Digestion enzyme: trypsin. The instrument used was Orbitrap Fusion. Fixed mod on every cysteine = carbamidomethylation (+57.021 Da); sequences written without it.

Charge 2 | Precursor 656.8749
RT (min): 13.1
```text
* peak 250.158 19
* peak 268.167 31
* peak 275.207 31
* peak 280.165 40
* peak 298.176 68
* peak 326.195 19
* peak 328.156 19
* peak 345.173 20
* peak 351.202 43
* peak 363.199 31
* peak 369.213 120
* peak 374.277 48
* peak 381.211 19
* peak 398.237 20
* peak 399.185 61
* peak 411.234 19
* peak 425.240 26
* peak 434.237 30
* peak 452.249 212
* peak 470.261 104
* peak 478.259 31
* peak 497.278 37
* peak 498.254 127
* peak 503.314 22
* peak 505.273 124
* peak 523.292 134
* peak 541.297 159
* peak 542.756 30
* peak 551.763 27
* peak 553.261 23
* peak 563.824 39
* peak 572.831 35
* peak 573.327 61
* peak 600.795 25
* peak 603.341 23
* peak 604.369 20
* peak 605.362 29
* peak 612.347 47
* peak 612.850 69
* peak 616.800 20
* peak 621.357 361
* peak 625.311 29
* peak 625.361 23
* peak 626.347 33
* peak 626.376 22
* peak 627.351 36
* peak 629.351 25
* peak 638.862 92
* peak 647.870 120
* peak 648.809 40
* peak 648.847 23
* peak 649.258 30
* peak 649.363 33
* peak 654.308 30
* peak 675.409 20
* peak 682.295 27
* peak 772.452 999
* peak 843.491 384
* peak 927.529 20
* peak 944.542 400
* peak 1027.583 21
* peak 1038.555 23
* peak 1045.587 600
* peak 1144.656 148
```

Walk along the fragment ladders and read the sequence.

The precursor m/z of 656.8749 at charge 2+ translates to a neutral mass of 1311.735 Da.

The y ladder begins at 19.018 (water plus a proton) and is read from the C-terminus:
y2 275.207: +256.189 = tentatively K + K
y3 374.277: +99.070 = V
y4 503.314: +129.037 = E
y5 604.369: +101.055 = T
y6 675.409: +71.040 = A
y7 772.452: +97.043 = P
y8 843.491: +71.039 = A
y9 944.542: +101.051 = T
y10 1045.587: +101.045 = T
y11 1144.656: +99.069 = V
Step from the last y ion to MH+: 168.09 = a gap (could be A + P, in either order)

Reading from the N-terminal end, the b series starts at a proton (1.007):
b 268.167: +267.160 = a gap, left open
b 369.213: +101.046 = T
b 470.261: +101.048 = T
b 541.297: +71.036 = A
b 1038.555: +497.258 = a gap, left open
What is left from the last b ion to MH+ less water: 256.18 = tentatively K + K

Partial sequence: <gap 168.09>VTTAPATEV<gap 256.189>.

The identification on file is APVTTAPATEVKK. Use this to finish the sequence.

168.09 = AP (calculated 168.090)
256.189 = KK (calculated 256.190)
The whole peptide comes to 1311.740 Da, against 1311.735 measured.

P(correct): 99%
Peak identities:
ion	m/z
y2	275.207
y3	374.277
y4	503.314
y5	604.369
y6	675.409
y7	772.452
y8	843.491
y9	944.542
y10	1045.587
y10 2+	523.292
y11	1144.656
y11 2+	572.831
y12 2+	621.357
b3	268.167
b4	369.213
b5	470.261
b6	541.297
b11	1038.555
y10-H2O	1027.583
y11-H2O 2+	563.824
y12-H2O 2+	612.347
y12-NH3 2+	612.850
b3-H2O	250.158
b4-H2O	351.202
b5-H2O	452.249
precursor-H2O 2+	647.870
internal-PVT-H2O	280.165
internal-PVT	298.176
internal-PATE	399.185
internal-PATEV	498.254
internal-PATEVK	626.347